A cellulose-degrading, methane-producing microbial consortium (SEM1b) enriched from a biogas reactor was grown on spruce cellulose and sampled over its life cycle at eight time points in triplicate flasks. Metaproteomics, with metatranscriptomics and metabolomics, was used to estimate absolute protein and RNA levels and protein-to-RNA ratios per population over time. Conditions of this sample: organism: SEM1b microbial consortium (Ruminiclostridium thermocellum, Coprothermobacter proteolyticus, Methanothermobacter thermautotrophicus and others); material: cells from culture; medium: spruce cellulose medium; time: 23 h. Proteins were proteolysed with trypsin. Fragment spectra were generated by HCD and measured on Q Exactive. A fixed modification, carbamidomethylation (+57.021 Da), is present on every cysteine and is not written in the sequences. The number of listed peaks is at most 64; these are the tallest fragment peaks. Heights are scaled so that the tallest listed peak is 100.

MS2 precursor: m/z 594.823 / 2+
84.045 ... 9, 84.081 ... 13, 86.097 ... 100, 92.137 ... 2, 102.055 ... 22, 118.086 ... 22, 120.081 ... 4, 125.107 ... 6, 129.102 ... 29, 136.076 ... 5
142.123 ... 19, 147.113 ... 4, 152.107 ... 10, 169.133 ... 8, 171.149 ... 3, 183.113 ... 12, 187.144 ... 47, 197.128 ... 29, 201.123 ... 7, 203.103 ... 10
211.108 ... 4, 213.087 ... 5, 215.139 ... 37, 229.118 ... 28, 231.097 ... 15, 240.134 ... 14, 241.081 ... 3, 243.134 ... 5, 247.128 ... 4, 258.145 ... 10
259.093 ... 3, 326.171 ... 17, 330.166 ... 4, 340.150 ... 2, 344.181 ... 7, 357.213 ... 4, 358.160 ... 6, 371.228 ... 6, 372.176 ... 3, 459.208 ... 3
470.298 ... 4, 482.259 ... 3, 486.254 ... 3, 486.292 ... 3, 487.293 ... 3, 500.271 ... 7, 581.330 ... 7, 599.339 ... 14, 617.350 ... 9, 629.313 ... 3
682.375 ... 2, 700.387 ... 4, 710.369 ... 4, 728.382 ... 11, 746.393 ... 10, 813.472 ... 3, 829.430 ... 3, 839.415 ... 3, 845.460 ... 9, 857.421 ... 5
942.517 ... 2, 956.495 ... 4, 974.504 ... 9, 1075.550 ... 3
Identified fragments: {"y1": 118.086, "y2": 247.128, "y5": 617.350, "y6": 746.393, "y7": 845.460, "y8": 974.504, "y9": 1075.550, "b2": 215.139, "b3": 344.181, "b6": 700.387, "b7": 813.472, "b8": 942.517, "y2-H2O": 229.118, "y3-H2O": 358.160, "y5-H2O": 599.339, "y6-H2O": 728.382, "y8-H2O": 956.495, "b2-H2O": 197.128, "b3-H2O": 326.171, "b6-H2O": 682.375, "a2": 187.144, "int. TE-CO": 203.103, "int. TE-H2O": 213.087, "int. TE": 231.097, "int. EK-H2O": 240.134, "int. EE-H2O": 241.081, "int. IE": 243.134, "int. EK": 258.145, "int. EE": 259.093, "int. TEV": 330.166, "int. VEK": 357.213, "int. EKI": 371.228, "int. IEE": 372.176, "int. TEVE": 459.208, "int. VEKI": 470.298, "int. EVEK": 486.254, "int. EKIE": 500.271, "immonium E-H2O": 84.045, "immonium K-NH3": 84.081, "immonium L/I": 86.097, "immonium E": 102.055}
Best candidate: LTEVEKIEEV
Match confidence: 0.99
Other possibilities: -
Modified residues: none; Chemical formula: C52H89N11O20; Matched intensity: 78%; Bond coverage: 9 of 9; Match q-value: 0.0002; Observed mass: 1187.631 Da; Stretches of unproven order: none